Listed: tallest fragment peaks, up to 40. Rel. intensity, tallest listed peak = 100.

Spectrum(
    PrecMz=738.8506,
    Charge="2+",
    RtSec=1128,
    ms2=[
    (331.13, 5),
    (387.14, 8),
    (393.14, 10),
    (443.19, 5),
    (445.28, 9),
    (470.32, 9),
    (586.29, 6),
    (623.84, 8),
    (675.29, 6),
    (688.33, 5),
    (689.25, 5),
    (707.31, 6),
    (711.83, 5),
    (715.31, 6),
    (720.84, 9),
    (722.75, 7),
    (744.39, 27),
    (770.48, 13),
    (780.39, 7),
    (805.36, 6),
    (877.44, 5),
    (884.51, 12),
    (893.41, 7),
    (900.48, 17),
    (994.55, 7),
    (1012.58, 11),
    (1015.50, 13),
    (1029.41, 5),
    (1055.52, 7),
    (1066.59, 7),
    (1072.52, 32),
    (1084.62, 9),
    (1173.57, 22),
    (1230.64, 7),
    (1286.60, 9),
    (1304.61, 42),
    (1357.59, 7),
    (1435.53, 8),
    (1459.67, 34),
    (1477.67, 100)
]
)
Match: TAMTGDGVNDAPSLK (99%)
Monoisotopic mass: 1475.6926 Da
Precursor mass error: -4.0 ppm
Matched intensity: 35%
Taxon: Periconia digitata
Precursor neutral mass: 1475.687 Da
Order taken from the database: G7-V8, N9-K15
Interpreted peaks: 688.33 = y14(2+); 715.31 = b8-H2O; 744.39 = y7; 900.48 = y9; 1015.50 = y10; 1055.52 = y11-NH3; 1072.52 = y11; 1173.57 = y12; 1286.60 = y13-H2O; 1304.61 = y13

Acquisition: The specimen is from Periconia digitata. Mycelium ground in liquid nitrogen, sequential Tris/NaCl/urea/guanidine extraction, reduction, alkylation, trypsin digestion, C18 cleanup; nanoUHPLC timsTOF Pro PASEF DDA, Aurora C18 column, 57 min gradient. Experimental condition: strain: Y3 (CNCM I-4278); material: mycelium. The digestion used trypsin. The mass spectrometer was timsTOF Pro.